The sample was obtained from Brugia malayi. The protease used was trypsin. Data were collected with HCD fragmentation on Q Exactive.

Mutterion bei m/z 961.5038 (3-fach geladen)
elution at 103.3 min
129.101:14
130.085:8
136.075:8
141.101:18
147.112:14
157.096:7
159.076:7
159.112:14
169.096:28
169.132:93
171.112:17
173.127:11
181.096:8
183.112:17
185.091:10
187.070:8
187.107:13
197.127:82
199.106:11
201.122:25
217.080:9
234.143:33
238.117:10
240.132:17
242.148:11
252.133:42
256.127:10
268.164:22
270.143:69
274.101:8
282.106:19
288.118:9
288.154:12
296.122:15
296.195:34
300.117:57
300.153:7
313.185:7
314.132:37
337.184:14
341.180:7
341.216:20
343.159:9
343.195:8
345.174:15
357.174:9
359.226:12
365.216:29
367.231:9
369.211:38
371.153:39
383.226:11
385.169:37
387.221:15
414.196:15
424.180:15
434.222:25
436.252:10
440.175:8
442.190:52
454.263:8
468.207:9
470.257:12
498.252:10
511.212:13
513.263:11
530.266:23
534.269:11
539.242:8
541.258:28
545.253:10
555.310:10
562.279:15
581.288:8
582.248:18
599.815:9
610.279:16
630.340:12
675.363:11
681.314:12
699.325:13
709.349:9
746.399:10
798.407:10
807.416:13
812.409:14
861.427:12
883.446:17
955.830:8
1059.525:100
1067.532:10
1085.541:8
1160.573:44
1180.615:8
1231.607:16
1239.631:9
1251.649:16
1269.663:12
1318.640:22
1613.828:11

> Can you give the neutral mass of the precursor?
The expression (m/z − 1.00728) × 3 evaluates to 2881.490 Da.

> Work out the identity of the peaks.
y1	147.112
y2	234.143
y4	434.222
y5	562.279
y6	675.363
y7	746.399
y8	861.427
y10	1059.525
y10 2+	530.266
y11	1160.573
y12	1231.607
y13	1318.640
y16	1613.828
y16 2+	807.416
b2	201.122
b3	288.154
b4	387.221
b12	1085.541
b14	1269.663
y1-H2O	129.101
y1-NH3	130.085
y3-H2O	345.174
y5-NH3	545.253
y16-H2O 2+	798.407
y26-H2O 2+	1239.631
b2-H2O	183.112
b3-H2O	270.143
b4-H2O	369.211
b12-H2O	1067.532
b13-H2O	1180.615
b14-H2O	1251.649
a2	173.127
a4	359.226
prec-NH3 3+	955.830
internal-AAV	242.148
internal-APV	268.164
internal-SDA	274.101
internal-PSD-H2O	282.106
internal-TDA	288.118
internal-PTD-H2O	296.122
internal-PVV	296.195
internal-PSD	300.117
internal-TPT	300.153
internal-ALQ	313.185
internal-PTD	314.132
internal-SAIA	343.195
internal-DAAV	357.174
internal-APVV	367.231
internal-PSDA	371.153
internal-PVVS	383.226
internal-PTDA	385.169
internal-PSDAA	442.190
internal-PVVSA	454.263
internal-PTDAL	498.252
internal-PSDAAV	541.258
internal-PVVSAT	555.310

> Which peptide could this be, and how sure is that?
ISSVPSDAAVSAIAPVVSATPTDALQAESK [0.99]

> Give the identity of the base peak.
mz=1059.525; ion=y10; description=the last 10 residues (PTDALQAESK), charge 1+

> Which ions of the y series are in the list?
y1, y2, y4, y5, y6, y7, y8, y10, y11, y12, y13 and y16.